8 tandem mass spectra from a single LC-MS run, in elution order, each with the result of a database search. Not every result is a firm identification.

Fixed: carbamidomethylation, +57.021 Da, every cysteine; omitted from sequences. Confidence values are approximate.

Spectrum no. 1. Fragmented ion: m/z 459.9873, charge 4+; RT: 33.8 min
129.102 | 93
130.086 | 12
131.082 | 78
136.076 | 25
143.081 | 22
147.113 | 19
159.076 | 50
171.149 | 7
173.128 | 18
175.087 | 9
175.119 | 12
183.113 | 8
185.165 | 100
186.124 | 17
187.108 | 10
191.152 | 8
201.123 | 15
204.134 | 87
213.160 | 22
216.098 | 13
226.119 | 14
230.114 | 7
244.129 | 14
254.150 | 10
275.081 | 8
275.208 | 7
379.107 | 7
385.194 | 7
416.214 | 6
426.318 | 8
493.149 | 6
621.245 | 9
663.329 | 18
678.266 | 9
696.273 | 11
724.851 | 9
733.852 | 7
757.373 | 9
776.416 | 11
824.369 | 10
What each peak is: y1 147.113 | y2 204.134 | y5 696.273 | y6 824.369 | y12²⁺ 733.852 | b2 213.160 | y1-H2O 129.102 | y1-NH3 130.086 | y2-H2O 186.124 | y2-NH3 187.108 | y12-H2O²⁺ 724.851 | a2 185.165 | int SAA 230.114 | int ADKT 416.214 | int NCW(diox) 493.149 | int KNCW(diox) 621.245
Match: VLSAADKTNIKNCW(diox)GK [about even, 40%]
Observed mass: 1835.920 Da

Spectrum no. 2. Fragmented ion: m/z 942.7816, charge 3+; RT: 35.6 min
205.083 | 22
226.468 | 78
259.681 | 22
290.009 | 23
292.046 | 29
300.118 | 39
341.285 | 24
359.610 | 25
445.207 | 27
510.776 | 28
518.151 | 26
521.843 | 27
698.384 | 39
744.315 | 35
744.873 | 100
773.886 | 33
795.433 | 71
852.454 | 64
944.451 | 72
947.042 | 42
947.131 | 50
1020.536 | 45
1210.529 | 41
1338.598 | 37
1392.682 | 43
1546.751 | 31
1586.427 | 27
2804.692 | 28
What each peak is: y7 698.384 | y8 795.433 | y9 852.454 | y11 1020.536 | y11²⁺ 510.776 | y17²⁺ 744.873 | b14 1210.529 | b16 1338.598 | int P(ox)GE 300.118
Match: GAP(ox)GEKGEGGP(ox)P(ox)GAAGPP(ox)GGSGPAGPP(ox)GPQGVK [less likely, 35%]
Observed mass: 2825.323 Da

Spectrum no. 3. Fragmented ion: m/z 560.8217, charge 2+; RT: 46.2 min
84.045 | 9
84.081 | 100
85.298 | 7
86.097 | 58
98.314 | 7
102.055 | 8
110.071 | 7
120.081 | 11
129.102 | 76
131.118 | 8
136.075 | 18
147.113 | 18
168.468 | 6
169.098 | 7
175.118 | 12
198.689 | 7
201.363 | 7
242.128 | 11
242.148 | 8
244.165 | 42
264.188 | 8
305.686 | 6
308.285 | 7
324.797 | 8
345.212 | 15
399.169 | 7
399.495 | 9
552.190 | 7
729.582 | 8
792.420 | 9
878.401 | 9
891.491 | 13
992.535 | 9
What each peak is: y1 147.113 | y2 244.165 | y3 345.212 | y7 792.420 | y8 891.491 | y9 992.535 | y1-H2O 129.102 | immonium K-NH3 84.081
Match: KTVSW(kyn)AVTPK [highly likely, 85%]
Molecular formula: C51H85N13O15
Precursor error: +0.0 ppm
Observed mass: 1119.629 Da
Order not fixed by the main ion series: S4-V7

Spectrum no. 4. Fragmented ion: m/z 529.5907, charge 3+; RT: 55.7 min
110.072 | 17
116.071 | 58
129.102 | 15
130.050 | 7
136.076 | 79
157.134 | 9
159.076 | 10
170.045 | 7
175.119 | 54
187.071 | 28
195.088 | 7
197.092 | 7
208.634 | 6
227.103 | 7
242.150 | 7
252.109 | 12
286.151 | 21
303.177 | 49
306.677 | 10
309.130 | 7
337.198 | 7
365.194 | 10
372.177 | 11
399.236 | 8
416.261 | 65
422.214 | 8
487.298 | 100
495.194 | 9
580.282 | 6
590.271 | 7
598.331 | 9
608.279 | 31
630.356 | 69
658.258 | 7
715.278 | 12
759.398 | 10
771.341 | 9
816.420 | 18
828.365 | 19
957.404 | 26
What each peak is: y1 175.119 | y2 303.177 | y3 416.261 | y3²⁺ 208.634 | y4 487.298 | y5 630.356 | y6 759.398 | y7 816.420 | b4 365.194 | b5 422.214 | b7 608.279 | b8 771.341 | b9 828.365 | b10 957.404 | y2-NH3 286.151 | y3-NH3 399.236 | y5-H2O²⁺ 306.677 | b7-H2O 590.271 | a4 337.198 | a7 580.282 | int GE-CO 159.076 | int GE 187.071 | int GH 195.088 | int LQ 242.150 | int GGH 252.109 | int GGHG 309.130 | immonium H 110.072 | immonium Y 136.076
Match: IGGHGGEYGEE(me)ALQR [highly likely, 90%]
Molecular formula: C67H103N21O24
Precursor error: +1.1 ppm
Observed mass: 1585.750 Da
Order not fixed by the main ion series: I1-H4, G6-E7

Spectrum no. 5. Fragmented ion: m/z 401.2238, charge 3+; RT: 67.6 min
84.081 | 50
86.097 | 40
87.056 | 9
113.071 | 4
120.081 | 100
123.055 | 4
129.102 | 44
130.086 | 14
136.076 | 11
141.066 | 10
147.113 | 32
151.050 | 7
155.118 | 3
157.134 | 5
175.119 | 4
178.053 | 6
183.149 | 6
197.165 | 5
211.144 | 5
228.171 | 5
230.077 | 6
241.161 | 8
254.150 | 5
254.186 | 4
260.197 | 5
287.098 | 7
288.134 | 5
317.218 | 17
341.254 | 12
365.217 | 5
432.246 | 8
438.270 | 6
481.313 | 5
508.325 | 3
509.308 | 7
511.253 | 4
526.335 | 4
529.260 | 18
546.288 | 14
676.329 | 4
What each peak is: y1 147.113 | y2 260.197 | y3 317.218 | y4 432.246 | y5 529.260 | y6 676.329 | b2 228.171 | b3 341.254 | b5 526.335 | y1-H2O 129.102 | y1-NH3 130.086 | y5-H2O 511.253 | b2-NH3 211.144 | b4-NH3 438.270 | b5-H2O 508.325 | b5-NH3 509.308 | immonium K-NH3 84.081 | immonium L/I 86.097 | immonium N 87.056 | immonium F 120.081
Match: KVINAFN(-nh3)DGLK [about even, 55%] / KVIN(-nh3)AFNDGLK [less likely, 10%]
These differ only in where the modification sits.
Observed mass: 1200.650 Da

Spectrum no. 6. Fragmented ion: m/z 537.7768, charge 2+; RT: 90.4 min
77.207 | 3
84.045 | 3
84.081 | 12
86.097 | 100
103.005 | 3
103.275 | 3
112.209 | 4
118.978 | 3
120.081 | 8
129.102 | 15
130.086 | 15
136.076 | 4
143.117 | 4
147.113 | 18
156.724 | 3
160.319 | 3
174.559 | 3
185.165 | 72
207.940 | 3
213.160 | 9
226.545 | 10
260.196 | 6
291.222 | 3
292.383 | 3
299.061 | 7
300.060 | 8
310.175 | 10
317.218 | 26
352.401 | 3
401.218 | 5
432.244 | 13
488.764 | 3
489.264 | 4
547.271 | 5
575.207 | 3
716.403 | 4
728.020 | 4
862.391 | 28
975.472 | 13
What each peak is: y1 147.113 | y2 260.196 | y3 317.218 | y4 432.244 | y5 547.271 | y8 862.391 | y9 975.472 | b2 213.160 | b3 310.175 | y1-H2O 129.102 | y1-NH3 130.086 | a2 185.165 | immonium K-NH3 84.081 | immonium L/I 86.097 | immonium F 120.081
Match: VIN(-nh3)AFDDGLK [more likely than not, 75%]
Observed mass: 1073.539 Da

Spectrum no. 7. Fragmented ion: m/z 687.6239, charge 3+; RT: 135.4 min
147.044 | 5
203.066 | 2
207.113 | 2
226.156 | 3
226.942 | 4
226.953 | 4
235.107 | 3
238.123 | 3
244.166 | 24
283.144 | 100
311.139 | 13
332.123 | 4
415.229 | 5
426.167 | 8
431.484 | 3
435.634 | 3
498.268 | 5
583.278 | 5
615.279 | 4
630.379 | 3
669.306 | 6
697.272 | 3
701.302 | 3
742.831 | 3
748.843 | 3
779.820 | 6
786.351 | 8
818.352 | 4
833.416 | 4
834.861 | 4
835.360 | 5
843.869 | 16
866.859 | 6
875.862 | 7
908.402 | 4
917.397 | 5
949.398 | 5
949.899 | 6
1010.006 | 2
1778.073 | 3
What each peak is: y2 244.166 | y4 415.229 | y8 833.416 | y14²⁺ 701.302 | y16²⁺ 818.352 | y17²⁺ 875.862 | y18²⁺ 949.398 | b2 311.139 | b3 426.167 | y2-H2O 226.156 | y5-CH4SO 498.268 | y14-CH4SO²⁺ 669.306 | y16-CH4SO²⁺ 786.351 | y17-CH4SO²⁺ 843.869 | y17-H2O²⁺ 866.859 | y18-CH4SO²⁺ 917.397 | a2 283.144 | int DS 203.066 | int SF-CO 207.113 | int SF 235.107 | y18²⁺+i 949.899
Match: YFDSFGDLSSASAIM(ox)GNPK and a calcium ion in place of two protons (+37.947 Da), position not fixed by the fragments [about even, 40%]
Observed mass: 2059.850 Da

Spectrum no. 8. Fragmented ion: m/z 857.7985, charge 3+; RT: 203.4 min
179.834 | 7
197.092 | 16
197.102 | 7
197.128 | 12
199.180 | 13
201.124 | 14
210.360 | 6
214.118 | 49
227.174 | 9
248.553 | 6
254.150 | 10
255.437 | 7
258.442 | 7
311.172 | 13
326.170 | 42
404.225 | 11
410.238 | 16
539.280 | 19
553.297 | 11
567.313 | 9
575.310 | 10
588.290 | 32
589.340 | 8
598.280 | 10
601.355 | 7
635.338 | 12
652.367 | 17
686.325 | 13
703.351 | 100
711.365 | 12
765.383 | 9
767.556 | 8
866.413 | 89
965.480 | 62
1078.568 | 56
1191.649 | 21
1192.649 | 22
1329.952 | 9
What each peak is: y3 404.225 | y5 703.351 | y6 866.413 | y7 965.480 | y8 1078.568 | y9 1191.649 | b2 214.118 | b3 311.172 | b4 410.238 | b5 539.280 | b6 652.367 | y4-H2O 588.290 | y5-NH3 686.325 | b2-NH3 197.092 | b6-NH3 635.338 | int PV 197.128 | int LL-CO 199.180 | int SL 201.124 | int LL 227.174 | int PVE 326.170 | int PVEIGA 567.313 | y9+i 1192.649
Match: VNPVEIGAESLASLLIVYPW(ox)TQR [about even, 40%] / VNPVEIGAESLASLLIVYP(ox)WTQR [less likely, 30%]
These differ only in where the modification sits.
Observed mass: 2570.374 Da

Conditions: Organism of origin: Rattus norvegicus. CSF EVs isolated by size-exclusion columns, lysed in RIPA, chloroform/methanol precipitated, reduced, alkylated, trypsin digested, C18 desalted; nanoLC-MS/MS on Q Exactive HF-X with HCD, label-free quantitation, triplicate injections. The sample: strain: Wistar; material: cerebrospinal fluid extracellular vesicles; extract: size-exclusion EV isolation, RIPA lysis, tryptic digest. The proteins were cleaved with trypsin. Measured on Q Exactive HF-X.